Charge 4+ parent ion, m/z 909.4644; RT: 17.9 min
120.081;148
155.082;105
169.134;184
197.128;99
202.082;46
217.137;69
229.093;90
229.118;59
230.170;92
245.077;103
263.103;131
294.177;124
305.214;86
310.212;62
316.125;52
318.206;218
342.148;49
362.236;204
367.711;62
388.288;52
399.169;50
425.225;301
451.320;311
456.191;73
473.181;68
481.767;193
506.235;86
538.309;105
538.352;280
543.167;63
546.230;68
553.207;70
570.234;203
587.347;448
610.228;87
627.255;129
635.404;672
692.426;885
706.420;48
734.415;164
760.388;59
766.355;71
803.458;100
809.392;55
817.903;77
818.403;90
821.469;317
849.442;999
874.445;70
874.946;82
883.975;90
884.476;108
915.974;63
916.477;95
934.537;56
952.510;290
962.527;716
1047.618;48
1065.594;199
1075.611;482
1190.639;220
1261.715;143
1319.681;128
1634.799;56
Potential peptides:
#1 [+304.2071]-GPQFDLIDESNNIGPPM[+15.9949]NNPVLMEGPSK[+304.2071] (98%)
Elemental formula: C146[13C]14H254N36[15N]4O51S2
Calculated monoisotopic mass: 3633.8304 Da
Bonds covered: 18 of 27
Source protein: Serglycin (Srgn, P13609)
Residues: 52-79
Precursor neutral mass: 3633.828 Da
Residues the ladder does not order: P2-Q3, S10-N12, I13-G14, P15-N19, P20-V21
Ion assignments: y1 at 451.32, y2 at 538.35, y3 at 635.40, y3^2 at 318.21, y4 at 692.43, y5 at 821.47, y6 at 952.51, y7 at 1065.59, y9 at 1261.72, y14^2 at 915.97, b1 at 362.24, b3 at 587.35, b4 at 734.42, b5 at 849.44, b6 at 962.53, b7 at 1075.61, b8 at 1190.64, b9 at 1319.68, b12 at 1634.80, y5-H2O at 803.46, y14-CH4SO^2 at 883.98, a4 at 706.42, a6 at 934.54, a7 at 1047.62, int GP at 155.08, int PV-CO at 169.13, int PV at 197.13, int SN at 202.08, int NN at 229.09, int DL at 229.12, int DE at 245.08, int FD at 263.10, int PVL at 310.21, int SNN at 316.13, int PPM[+15.9949] at 342.15, int GPPM[+15.9949] at 399.17, int PPM[+15.9949]N at 456.19, int PM[+15.9949]NN at 473.18, int PPM[+15.9949]NN at 570.23, imm(F) at 120.08, tag ion at 305.21, y14-CH4SO^2 M+1 at 884.48, y14^2 M+1 at 916.48

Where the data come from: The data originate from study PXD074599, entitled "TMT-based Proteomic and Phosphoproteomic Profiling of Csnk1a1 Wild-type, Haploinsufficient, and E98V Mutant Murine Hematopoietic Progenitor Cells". The sample was obtained from Mus musculus. The sample: material: hematopoietic progenitor cells; extract: total proteome; mixed genotypes: Csnk1a1 wild type, heterozygous floxed, haploinsufficient, E98V mutant; fraction: 28. Proteolytic enzyme: trypsin. Instrument and fragmentation method: Orbitrap Exploris 480, HCD.